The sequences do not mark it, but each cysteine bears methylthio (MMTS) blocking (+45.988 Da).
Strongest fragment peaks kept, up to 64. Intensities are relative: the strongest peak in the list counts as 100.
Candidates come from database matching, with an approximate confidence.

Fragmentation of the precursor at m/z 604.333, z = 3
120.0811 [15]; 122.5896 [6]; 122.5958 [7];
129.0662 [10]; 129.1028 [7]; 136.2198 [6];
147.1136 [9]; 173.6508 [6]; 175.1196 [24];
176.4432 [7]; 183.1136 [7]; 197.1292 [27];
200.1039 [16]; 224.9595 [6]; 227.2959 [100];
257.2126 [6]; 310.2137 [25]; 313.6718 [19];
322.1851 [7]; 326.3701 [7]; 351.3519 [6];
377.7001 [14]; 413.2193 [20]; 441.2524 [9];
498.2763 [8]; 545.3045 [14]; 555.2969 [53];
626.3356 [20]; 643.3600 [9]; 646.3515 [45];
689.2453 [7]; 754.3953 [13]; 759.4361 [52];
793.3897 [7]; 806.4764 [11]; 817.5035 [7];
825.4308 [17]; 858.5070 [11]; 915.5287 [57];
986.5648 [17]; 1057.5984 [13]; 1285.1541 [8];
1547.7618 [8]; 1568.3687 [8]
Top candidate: (+26.02)-IGIMGGAQAAGVLTQIER [likely, 80%]
Neutral mass: 1809.977 Da
Identified fragments: y1 (175.12), y4 (545.30), y5 (646.35), y6 (759.44), y7 (858.51), y8 (915.53), y9 (986.56), y10 (1057.60), b2 (197.13), b3 (310.21), b4 (441.25), b5 (498.28), b6 (555.30), b7 (626.34), b8 (754.40), b9 (825.43), internal GA (129.07), internal AQ (200.10)

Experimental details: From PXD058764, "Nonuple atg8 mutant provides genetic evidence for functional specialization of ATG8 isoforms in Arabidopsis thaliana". Source species: Arabidopsis thaliana. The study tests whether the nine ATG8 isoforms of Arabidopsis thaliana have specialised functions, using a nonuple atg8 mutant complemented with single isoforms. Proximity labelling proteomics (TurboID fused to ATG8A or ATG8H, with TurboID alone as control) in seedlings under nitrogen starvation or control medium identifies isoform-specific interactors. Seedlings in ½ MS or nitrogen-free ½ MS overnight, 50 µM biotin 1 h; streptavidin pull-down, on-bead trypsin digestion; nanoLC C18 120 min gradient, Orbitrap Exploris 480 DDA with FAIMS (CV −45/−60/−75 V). Sample details: strain: Col-0; material: seedlings, 7-day-old; extract: streptavidin pull-down of biotinylated proteins, on-bead trypsin digest. The digest was prepared with trypsin. These are HCD spectra acquired on Orbitrap Exploris 480.